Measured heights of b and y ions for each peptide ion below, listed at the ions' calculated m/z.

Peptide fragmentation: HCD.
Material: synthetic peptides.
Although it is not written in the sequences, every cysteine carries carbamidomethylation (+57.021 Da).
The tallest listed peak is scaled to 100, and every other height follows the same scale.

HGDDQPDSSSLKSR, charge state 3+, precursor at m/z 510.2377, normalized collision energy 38
175.119	19	y1
195.088	22	b2
252.169	2	y4++
262.151	21	y2
277.104	2	b5++
295.685	8	y5++
310.115	11	b3
339.201	7	y6++
382.717	15	y7++
390.246	42	y3
425.142	45	b4
440.230	3	y8++
488.757	16	y9++
503.330	27	y4
553.200	100	b5
590.362	41	y5
677.394	33	y6
696.323	2	y13++
764.426	54	y7
765.280	10	b7
852.312	2	b8
879.453	30	y8
976.506	28	y9
1026.376	1	b10

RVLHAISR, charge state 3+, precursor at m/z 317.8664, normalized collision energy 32
175.119	32	y1
253.664	22	b4++
256.177	31	b2
262.151	24	y2
292.169	6	y5++
369.261	100	b3
375.235	36	y3
446.272	67	y4
506.320	11	b4
577.357	3	b5
583.331	5	y5

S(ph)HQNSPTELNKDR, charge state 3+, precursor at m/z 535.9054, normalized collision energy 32
175.119	32	y1
209.624	1	y3++
266.646	10	y4++
290.146	12	y2
305.065	15	b2
317.603	4	b5++
323.188	26	y5++
387.709	10	y6++
416.653	1	b7++
418.241	27	y3
433.123	3	b3
438.233	3	y7++
486.759	40	y8++
530.275	13	y9++
532.284	100	y4
547.166	5	b4
587.297	18	y10++
634.198	16	b5
645.368	69	y5
651.326	14	y11++
716.299	20	b12++
774.410	44	y6
832.299	2	b7
875.458	26	y7
961.341	4	b8
972.511	14	y8
1059.543	2	y9

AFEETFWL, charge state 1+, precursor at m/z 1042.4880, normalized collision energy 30
219.113	100	b2
318.181	76	y2
348.155	73	b3
477.198	31	b4
578.246	85	b5
725.314	23	b6
911.393	23	b7

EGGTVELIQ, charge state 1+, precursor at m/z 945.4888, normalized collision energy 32
147.076	100	y1
260.160	72	y2
345.140	72	b4
444.209	61	b5
573.251	57	b6
686.336	80	b7

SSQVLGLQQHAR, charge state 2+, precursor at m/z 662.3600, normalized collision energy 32
175.071	5	b2
175.119	7	y1
246.156	8	y2
303.130	36	b3
383.215	10	y3
402.198	33	b4
405.222	5	y7++
461.764	11	y8++
511.274	14	y4
515.282	5	b5
572.304	3	b6
575.328	4	y10++
618.844	2	y11++
639.332	22	y5
685.388	2	b7
752.416	14	y6
809.438	100	y7
922.522	71	y8
1021.590	23	y9
1149.649	3	y10

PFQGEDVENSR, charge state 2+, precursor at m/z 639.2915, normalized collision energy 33
175.119	9	y1
245.128	59	b2
262.151	14	y2
373.187	22	b3
376.194	17	y3
430.208	4	b4
505.237	21	y4
517.231	3	y9++
559.251	3	b5
590.765	3	y10++
604.305	41	y5
674.278	4	b6
719.332	28	y6
848.374	12	y7
905.396	100	y8
1016.432	39	b9
1033.454	53	y9
1180.523	34	y10

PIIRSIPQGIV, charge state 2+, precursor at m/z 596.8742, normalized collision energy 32
118.086	5	y1
211.144	19	b2
231.170	7	y2
284.184	2	b5++
340.726	13	b6++
389.253	9	b7++
416.250	2	y4
453.282	19	b8++
480.329	3	b4
481.793	45	b9++
513.303	15	y5
538.335	2	b10++
567.361	8	b5
680.445	53	b6
777.498	1	b7
869.520	2	y8
905.557	19	b8
962.578	100	b9
982.604	8	y9
1075.662	6	b10
1095.688	2	y10

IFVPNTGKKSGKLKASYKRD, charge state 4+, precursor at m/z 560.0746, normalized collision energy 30
134.045	2	y1
261.160	23	b2
360.228	1	b3
490.780	1	y8++
594.339	3	y16+++
626.690	100	y17+++
659.713	52	y18+++
668.336	2	y5
690.902	2	y12++
708.736	14	y19+++
739.373	4	y6
783.460	2	y14++
833.984	2	y15++
867.468	2	y7
891.005	3	y16++
939.531	8	y17++

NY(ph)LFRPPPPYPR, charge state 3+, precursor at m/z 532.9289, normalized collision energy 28
175.119	10	y1
272.172	6	y2
315.174	6	y5++
358.080	25	b2
363.700	13	y6++
387.670	20	b5++
412.227	19	y7++
436.197	11	b6++
471.164	8	b3
484.723	9	b7++
490.277	20	y8++
532.288	100	y4
563.811	43	y9++
620.353	93	y10++
629.341	34	y5
726.393	12	y6
741.868	58	y11++
774.333	17	b5
823.446	29	y7
871.386	3	b6

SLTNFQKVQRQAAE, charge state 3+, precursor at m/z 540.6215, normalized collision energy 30
148.060	19	y1
201.123	26	b2
219.098	6	y2
302.171	3	b3
401.214	2	y7++
465.262	3	y8++
529.291	12	y9++
563.282	1	b5
574.294	7	y5
601.836	4	b10++
602.825	17	y10++
659.847	21	y11++
702.353	16	y6
710.371	100	y12++
736.902	3	b13++
766.913	2	y13++
801.421	13	y7
929.516	7	y8
1057.575	3	y9

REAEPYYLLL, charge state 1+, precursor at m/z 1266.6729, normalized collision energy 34
286.151	13	b2
357.188	11	b3
486.231	100	b4
746.347	7	b6
781.449	7	y6
909.410	12	b7
1022.494	15	b8
1135.578	23	b9